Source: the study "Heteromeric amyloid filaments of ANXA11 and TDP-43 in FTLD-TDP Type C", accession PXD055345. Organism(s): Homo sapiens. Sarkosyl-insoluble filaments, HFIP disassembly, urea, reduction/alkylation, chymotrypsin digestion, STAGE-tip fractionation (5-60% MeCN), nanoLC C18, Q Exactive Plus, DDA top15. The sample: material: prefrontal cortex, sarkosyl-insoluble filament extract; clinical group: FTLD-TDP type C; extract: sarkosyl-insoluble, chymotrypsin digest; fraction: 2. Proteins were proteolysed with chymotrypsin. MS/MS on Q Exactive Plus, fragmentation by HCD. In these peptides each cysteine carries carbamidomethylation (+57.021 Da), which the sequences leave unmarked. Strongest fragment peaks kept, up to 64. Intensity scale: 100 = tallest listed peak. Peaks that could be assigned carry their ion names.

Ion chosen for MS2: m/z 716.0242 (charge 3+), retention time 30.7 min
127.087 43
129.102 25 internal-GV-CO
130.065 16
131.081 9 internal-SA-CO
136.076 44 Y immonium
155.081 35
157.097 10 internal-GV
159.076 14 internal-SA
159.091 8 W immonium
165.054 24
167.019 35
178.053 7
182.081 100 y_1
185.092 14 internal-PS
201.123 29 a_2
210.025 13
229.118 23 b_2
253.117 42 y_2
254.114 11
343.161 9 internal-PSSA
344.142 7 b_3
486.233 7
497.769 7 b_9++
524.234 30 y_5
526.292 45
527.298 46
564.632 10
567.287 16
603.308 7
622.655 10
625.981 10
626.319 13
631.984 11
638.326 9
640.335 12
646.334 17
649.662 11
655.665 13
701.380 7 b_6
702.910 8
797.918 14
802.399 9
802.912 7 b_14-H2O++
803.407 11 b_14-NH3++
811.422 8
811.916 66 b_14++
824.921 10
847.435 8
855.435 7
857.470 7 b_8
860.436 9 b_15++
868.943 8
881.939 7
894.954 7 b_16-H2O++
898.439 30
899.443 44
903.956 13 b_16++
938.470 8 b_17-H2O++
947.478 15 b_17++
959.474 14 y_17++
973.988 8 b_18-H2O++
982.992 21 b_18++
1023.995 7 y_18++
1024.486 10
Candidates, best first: {"VEDTKKGVHQKEGWPSSAY": "firm"}
PTMs: none; Elemental formula: C95H144N26O31; Monoisotopic mass: 2145.0491 Da; Explained intensity: 49%; Bond coverage: 11 of 18; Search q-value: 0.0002; From protein: Carbonyl reductase [NADPH] 1 (CBR1, P16152); Position in protein: 176-194; Observed mass: 2145.051 Da; Order taken from the database: T4-K6, G7-V8, Q10-W14